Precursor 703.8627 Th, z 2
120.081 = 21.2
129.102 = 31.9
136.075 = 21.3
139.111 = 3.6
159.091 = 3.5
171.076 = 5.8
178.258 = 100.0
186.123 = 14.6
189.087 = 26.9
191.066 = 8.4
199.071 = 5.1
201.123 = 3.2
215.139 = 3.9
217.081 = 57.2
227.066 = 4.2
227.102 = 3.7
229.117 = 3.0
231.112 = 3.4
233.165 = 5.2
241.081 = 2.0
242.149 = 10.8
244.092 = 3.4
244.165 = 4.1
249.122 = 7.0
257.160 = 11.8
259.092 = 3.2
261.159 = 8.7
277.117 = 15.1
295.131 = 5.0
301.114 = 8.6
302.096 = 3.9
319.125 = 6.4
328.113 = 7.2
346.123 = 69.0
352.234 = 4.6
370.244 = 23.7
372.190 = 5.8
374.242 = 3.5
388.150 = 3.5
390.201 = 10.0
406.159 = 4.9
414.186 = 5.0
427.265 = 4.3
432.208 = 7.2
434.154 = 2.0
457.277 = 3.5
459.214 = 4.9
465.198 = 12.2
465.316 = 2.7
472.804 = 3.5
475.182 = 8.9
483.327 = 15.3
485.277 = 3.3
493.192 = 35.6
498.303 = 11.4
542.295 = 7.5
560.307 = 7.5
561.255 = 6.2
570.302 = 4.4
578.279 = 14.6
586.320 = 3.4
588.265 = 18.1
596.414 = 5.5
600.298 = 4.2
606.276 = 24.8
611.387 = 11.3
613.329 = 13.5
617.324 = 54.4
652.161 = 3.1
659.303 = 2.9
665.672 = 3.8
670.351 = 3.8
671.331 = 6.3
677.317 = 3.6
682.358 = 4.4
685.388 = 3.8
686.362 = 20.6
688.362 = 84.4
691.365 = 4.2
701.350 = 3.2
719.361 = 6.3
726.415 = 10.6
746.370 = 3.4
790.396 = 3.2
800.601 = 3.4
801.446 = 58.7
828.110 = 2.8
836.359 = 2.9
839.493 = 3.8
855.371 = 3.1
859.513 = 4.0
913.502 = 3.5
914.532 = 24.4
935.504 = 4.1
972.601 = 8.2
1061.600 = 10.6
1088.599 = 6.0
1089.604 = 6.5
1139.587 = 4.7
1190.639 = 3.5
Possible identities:
- SEEFLIAGKLQDG [99%]
Mods: none | Precursor mass error: +1.4 ppm | Explained intensity: 66% | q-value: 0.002 | Protein match: Metalloproteinase inhibitor 1 (TIMP1, P01033) | Protein positions: 103-115 | Protein's organism: Homo sapiens | Precursor neutral mass: 1405.711 Da | Residues whose order the peaks leave open: S1-E2, D12-G13
Peak identities: imm F = 120.081, int(GK) = 186.123, a2 = 189.087, y2 = 191.066, b2-H2O = 199.071, b2 = 217.081, int(FL-CO) = 233.165, int(EE-H2O) = 241.081, int(LQ) = 242.149, int(QD) = 244.092, int(EF-CO) = 249.122, int(AGK) = 257.160, int(EE) = 259.092, int(FL) = 261.159, int(EF) = 277.117, y3-H2O = 301.114, y3-NH3 = 302.096, y3 = 319.125, b3-H2O = 328.113, b3 = 346.123, int(KLQ) = 370.244, int(EFL-H2O) = 372.190, int(FLI) = 374.242, int(EEF-H2O) = 388.150, int(EFL) = 390.201, int(EEF) = 406.159, int(GKLQ) = 427.265, y4 = 432.208, a4 = 465.198, b4-H2O = 475.182, b4 = 493.192, y5-H2O = 542.295, y5 = 560.307, a5 = 578.279, b5-H2O = 588.265, y6-NH3 = 600.298, b5 = 606.276, y6 = 617.324, y7-H2O = 670.351, y7-NH3 = 671.331, y7 = 688.362, a6 = 691.365, b6-H2O = 701.350, b6 = 719.361, b7 = 790.396, y8 = 801.446, y9 = 914.532, y10 = 1061.600, b10 = 1088.599, b10 13C = 1089.604, y11 = 1190.639

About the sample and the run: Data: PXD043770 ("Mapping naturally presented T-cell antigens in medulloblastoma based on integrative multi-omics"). The sample analysed here came from Homo sapiens. Measurement was carried out with no protease digestion. Fragment spectra were generated by HCD and measured on Orbitrap Fusion Lumos.